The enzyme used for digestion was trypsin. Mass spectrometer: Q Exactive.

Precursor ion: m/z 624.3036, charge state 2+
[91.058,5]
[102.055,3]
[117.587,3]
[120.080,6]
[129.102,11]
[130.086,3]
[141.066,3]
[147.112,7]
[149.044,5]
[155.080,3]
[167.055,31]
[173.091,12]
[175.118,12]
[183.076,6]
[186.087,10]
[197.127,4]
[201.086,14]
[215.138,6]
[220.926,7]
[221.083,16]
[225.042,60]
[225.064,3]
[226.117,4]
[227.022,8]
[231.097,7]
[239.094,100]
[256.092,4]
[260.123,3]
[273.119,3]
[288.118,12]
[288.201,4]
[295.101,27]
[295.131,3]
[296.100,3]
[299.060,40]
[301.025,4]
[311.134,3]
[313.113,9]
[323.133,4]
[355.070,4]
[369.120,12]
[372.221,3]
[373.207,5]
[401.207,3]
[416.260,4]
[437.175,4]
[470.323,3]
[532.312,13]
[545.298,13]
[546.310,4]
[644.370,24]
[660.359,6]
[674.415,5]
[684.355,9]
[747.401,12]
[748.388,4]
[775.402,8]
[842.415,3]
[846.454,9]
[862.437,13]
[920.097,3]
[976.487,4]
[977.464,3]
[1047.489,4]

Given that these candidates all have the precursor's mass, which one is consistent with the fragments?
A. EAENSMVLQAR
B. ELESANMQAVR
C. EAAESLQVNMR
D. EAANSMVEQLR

Answer D: EAANSMVEQLR. Count of matched b and y ions: 2 for A, 1 for B, 3 for C and 9 for D.

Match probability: 0.99
Labelled peaks: 102.055 = a1; 173.091 = a2; 175.118 = y1; 183.076 = b2-H2O; 201.086 = b2; 288.201 = y2; 416.260 = y3; 545.298 = y4; 644.370 = y5; 775.402 = y6; 862.437 = y7; 976.487 = y8